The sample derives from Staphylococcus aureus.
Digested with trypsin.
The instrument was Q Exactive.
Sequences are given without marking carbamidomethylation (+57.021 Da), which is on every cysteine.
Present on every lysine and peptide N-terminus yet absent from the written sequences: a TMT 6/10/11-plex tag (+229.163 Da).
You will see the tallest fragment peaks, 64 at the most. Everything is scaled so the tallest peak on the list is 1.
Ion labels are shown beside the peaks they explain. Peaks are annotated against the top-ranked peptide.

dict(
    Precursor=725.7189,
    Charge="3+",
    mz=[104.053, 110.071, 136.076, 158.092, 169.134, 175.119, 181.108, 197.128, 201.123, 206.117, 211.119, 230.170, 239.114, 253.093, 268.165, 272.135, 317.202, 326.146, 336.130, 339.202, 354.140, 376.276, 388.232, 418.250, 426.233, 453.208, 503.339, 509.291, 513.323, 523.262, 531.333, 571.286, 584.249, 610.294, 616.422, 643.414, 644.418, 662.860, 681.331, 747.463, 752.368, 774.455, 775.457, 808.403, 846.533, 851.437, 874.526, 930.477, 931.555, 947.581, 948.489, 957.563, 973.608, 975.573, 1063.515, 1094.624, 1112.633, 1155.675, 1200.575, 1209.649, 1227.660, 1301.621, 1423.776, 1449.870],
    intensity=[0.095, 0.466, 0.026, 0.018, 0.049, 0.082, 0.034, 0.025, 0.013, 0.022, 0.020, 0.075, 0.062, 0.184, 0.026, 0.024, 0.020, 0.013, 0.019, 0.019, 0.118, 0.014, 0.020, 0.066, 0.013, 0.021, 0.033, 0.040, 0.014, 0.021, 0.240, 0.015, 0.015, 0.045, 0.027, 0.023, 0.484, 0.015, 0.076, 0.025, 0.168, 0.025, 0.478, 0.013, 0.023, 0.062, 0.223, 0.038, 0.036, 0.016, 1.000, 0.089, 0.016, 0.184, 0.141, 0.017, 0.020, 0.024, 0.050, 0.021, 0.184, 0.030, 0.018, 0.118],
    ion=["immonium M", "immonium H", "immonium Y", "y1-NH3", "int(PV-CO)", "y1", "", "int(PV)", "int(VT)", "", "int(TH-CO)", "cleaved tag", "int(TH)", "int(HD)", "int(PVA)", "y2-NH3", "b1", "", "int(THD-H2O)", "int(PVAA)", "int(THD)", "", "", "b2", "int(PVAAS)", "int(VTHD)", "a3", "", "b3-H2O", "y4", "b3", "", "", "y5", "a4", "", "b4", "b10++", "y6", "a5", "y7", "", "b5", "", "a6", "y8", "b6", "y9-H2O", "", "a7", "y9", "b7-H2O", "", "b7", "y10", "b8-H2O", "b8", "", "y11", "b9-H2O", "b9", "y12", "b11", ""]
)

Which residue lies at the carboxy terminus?
Arginine (R)

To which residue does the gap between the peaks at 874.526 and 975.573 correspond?
A gap of 101.047 fits threonine (T), residue mass 101.048.

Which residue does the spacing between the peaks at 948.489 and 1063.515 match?
The step is 115.026; aspartate (D) has residue mass 115.027 and matches it.

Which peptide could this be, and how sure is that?
STIIMVTHDPVAASYANR
How sure: 0.99

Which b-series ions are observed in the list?
b1, b2, b3, b4, b5, b6, b7, b8, b9, b10 and b11.

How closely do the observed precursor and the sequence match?
The deviation from the calculated m/z of 725.7192 is -0.4 ppm.